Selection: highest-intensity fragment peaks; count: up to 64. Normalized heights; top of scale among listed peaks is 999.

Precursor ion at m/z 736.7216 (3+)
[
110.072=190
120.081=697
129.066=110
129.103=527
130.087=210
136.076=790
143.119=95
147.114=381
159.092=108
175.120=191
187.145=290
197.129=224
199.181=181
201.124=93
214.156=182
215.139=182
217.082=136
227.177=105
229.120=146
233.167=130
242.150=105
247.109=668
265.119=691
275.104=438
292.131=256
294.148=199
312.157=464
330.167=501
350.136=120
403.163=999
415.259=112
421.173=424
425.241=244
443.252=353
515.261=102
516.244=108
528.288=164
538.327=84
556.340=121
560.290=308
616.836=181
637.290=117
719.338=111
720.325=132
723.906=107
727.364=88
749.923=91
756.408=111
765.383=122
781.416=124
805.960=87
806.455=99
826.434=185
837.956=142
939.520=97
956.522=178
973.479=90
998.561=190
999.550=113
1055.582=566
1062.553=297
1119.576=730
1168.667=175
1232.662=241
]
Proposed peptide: EYQIIDTLIGPSLKDEVM[+15.9949]K, 99%
Elemental formula: C98H162N22O33S; Calculated monoisotopic mass: 2207.1395 Da; Precursor mass error: +1.6 ppm; Share of listed intensity explained: 73%; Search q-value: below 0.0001; Observed mass: 2207.143 Da
Fragment ions:
[
110.072=190 = unassigned
120.081=697 = unassigned
129.066=110 = unassigned
129.103=527 = y1-H2O
130.087=210 = y1-NH3
136.076=790 = immonium Y
143.119=95 = unassigned
147.114=381 = y1
159.092=108 = unassigned
175.120=191 = unassigned
187.145=290 = TL-CO internal
197.129=224 = TL-H2O internal
199.181=181 = II-CO internal
201.124=93 = SL internal
214.156=182 = QI-CO internal
215.139=182 = TL internal
217.082=136 = DT internal
227.177=105 = II internal
229.120=146 = ID internal
233.167=130 = unassigned
242.150=105 = QI internal
247.109=668 = unassigned
265.119=691 = a2
275.104=438 = b2-H2O
292.131=256 = YQ internal
294.148=199 = y2
312.157=464 = IDT-H2O internal
330.167=501 = IDT internal
350.136=120 = unassigned
403.163=999 = b3-H2O
415.259=112 = unassigned
421.173=424 = b3
425.241=244 = unassigned
443.252=353 = IIDT internal
515.261=102 = unassigned
516.244=108 = b4-H2O
528.288=164 = unassigned
538.327=84 = unassigned
556.340=121 = unassigned
560.290=308 = y10++
616.836=181 = y11++
637.290=117 = y5
719.338=111 = unassigned
720.325=132 = unassigned
723.906=107 = y13++
727.364=88 = unassigned
749.923=91 = unassigned
756.408=111 = unassigned
765.383=122 = y6
781.416=124 = y14++
805.960=87 = y15-CH4SO++
806.455=99 = y15-CH4SO++ iso1
826.434=185 = unassigned
837.956=142 = y15++
939.520=97 = unassigned
956.522=178 = unassigned
973.479=90 = unassigned
998.561=190 = y9-CH4SO
999.550=113 = unassigned
1055.582=566 = y10-CH4SO
1062.553=297 = y9
1119.576=730 = y10
1168.667=175 = y11-CH4SO
1232.662=241 = y11
]

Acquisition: The peptides result from digestion with trypsin. Fragmented using HCD.